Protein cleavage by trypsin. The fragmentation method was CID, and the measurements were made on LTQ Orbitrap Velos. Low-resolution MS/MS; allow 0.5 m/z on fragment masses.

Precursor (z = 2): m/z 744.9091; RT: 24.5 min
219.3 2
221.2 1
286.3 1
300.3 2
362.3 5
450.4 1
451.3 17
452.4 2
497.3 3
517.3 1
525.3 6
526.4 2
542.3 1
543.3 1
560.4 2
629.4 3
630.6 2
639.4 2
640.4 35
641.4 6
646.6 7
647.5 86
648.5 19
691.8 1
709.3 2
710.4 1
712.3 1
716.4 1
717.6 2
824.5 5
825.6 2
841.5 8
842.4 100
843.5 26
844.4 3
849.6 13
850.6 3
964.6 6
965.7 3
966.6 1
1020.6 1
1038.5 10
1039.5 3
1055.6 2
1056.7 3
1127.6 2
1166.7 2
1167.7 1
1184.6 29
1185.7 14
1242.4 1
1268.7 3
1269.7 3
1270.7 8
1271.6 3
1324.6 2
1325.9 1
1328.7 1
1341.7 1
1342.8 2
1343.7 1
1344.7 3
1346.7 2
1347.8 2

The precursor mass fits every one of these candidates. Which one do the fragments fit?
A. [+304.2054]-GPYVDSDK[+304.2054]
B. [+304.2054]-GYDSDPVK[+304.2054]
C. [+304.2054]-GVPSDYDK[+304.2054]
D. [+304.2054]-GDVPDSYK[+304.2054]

(B)

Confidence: confident, 99%
Peak labels: 362.3 = b1 | 451.3 = y1 | 452.4 = y1 isotope | 497.3 = a2 | 525.3 = b2 | 526.4 = b2 isotope | 629.4 = y3-H2O | 640.4 = b3 | 641.4 = b3 isotope | 647.5 = y3 | 648.5 = y3 isotope | 709.3 = b4-H2O | 710.4 = b4-H2O isotope | 824.5 = b5-H2O | 825.6 = b5-H2O isotope | 842.4 = b5 | 843.5 = b5 isotope | 849.6 = y5 | 850.6 = y5 isotope | 964.6 = y6 | 965.7 = y6 isotope | 1038.5 = b7 | 1039.5 = b7 isotope | 1127.6 = y7